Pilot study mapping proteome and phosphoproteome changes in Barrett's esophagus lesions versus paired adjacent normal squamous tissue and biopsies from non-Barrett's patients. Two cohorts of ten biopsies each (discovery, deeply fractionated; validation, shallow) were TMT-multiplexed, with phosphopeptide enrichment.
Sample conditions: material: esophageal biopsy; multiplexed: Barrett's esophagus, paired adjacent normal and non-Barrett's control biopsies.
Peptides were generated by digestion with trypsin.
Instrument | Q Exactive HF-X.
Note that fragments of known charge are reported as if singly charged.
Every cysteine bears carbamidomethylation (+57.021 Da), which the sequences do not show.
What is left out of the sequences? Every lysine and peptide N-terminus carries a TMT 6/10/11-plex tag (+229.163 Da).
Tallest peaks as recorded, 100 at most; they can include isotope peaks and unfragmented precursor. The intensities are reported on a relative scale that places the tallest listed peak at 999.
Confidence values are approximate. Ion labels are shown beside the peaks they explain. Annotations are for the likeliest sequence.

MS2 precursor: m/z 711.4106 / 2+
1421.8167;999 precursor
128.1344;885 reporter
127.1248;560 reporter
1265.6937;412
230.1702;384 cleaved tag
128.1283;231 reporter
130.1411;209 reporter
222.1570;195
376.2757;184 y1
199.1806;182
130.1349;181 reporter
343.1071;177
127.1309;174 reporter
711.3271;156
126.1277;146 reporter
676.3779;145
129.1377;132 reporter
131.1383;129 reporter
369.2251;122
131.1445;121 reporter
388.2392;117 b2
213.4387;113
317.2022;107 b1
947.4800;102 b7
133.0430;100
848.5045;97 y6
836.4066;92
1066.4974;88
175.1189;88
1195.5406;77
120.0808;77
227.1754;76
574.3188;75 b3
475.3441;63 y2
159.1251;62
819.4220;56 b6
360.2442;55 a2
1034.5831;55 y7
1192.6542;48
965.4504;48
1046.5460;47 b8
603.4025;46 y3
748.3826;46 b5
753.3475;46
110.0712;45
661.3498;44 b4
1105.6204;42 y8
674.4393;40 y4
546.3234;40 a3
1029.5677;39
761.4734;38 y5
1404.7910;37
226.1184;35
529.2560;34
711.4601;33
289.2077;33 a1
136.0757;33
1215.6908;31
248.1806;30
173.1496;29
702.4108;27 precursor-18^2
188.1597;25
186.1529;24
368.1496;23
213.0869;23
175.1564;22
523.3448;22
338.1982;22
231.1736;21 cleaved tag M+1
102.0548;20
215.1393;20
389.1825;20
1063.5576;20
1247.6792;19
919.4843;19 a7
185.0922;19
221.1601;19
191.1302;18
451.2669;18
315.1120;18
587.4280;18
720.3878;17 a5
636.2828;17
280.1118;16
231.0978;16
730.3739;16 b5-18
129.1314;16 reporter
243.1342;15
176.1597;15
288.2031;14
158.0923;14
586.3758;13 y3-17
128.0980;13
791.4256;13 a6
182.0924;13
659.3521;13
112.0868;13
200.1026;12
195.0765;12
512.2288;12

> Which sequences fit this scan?
SAWSSAQVK
Certainty: almost certain, 99%
Competing matches: none close

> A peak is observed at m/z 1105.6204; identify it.
That peak, m/z 1105.6204, is y8: the last 8 residues (AWSSAQVK), charge 1+.

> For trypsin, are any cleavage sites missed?
No missed sites.

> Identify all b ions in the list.
b1, b2, b3, b4, b5, b6, b7 and b8.